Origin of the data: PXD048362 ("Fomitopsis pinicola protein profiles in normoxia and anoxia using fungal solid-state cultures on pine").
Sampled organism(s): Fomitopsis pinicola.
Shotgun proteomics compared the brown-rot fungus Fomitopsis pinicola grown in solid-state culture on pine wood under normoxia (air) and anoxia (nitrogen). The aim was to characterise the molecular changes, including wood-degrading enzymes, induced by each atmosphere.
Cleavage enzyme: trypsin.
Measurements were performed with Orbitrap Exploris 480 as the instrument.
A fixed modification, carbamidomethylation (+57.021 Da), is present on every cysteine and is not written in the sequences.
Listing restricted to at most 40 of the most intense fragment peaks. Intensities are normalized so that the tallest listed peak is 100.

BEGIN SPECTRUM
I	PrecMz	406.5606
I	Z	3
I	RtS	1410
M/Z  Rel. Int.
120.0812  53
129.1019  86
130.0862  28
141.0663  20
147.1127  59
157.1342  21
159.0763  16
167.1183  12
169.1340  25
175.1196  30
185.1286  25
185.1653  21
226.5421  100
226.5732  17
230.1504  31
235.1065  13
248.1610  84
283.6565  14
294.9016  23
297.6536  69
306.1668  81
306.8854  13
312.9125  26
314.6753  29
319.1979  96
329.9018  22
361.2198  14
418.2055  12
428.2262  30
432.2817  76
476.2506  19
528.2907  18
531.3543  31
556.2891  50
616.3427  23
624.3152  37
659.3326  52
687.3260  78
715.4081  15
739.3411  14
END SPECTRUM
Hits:
#1 GVRDQMVIATK: confident, 99%
Mods: none
Precursor neutral mass: 1216.660 Da
Residues the ladder does not order: G1-D4
Fragment assignments:
129.1019  a2
130.0862  y1-NH3
147.1127  y1
157.1342  internal IA-CO
185.1286  internal IA
230.1504  y2-H2O
248.1610  y2
319.1979  y3
428.2262  b4
432.2817  y4
528.2907  a5
531.3543  y5
556.2891  b5
659.3326  a6
687.3260  b6